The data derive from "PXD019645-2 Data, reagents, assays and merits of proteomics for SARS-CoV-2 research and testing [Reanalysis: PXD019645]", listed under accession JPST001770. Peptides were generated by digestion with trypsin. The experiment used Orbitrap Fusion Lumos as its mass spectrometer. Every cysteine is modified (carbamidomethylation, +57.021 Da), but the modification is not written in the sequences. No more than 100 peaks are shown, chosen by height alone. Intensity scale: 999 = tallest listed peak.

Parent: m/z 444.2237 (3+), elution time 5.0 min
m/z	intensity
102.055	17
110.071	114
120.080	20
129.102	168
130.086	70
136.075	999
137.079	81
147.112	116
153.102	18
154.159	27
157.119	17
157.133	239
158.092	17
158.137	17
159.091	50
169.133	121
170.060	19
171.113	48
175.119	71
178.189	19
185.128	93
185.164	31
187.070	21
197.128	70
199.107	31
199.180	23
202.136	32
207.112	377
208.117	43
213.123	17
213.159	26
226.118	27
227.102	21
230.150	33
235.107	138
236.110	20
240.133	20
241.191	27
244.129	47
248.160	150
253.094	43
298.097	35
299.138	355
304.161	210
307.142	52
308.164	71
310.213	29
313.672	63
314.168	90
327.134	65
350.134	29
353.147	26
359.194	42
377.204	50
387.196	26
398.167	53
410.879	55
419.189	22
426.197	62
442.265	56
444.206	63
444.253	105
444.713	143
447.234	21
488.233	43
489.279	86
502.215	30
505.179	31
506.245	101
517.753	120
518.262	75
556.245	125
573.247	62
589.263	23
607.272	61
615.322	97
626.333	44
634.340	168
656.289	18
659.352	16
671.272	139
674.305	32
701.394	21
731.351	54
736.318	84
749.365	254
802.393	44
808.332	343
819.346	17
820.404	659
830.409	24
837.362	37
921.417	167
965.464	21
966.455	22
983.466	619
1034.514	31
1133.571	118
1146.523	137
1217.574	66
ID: LAYYADKEETK (high, 99%)
Modifications: none | Theoretical neutral mass: 1329.6452 Da | Precursor error: +3.0 ppm | Matched intensity: 59% | Backbone bonds with an ion: 10 of 10 | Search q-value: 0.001 | Observed mass: 1329.649 Da
Ions assigned: imm E 102.055, y1-18 129.102, y1-17 130.086, imm Y 136.075, imm Y iso1 137.079, y1 147.112, a2 157.133, a2 iso1 158.137, b2 185.128, internal-AD 187.070, internal-AY-28 207.112, internal-AY-28 iso1 208.117, y2-18 230.150, internal-AY 235.107, internal-AY iso1 236.110, internal-DK 244.129, y2 248.160, internal-YY-28 299.138, internal-YY 327.134, internal-YAD 350.134, y3-18 359.194, y3 377.204, internal-AYY 398.167, internal-ADKE 444.206, y4-18 488.233, internal-DKEE 502.215, y4 506.245, y5 634.340, y6-18 731.351, y6 749.365, y7-18 802.393, y7 820.404, y8-18 965.464, y8 983.466, y9 1146.523, y10 1217.574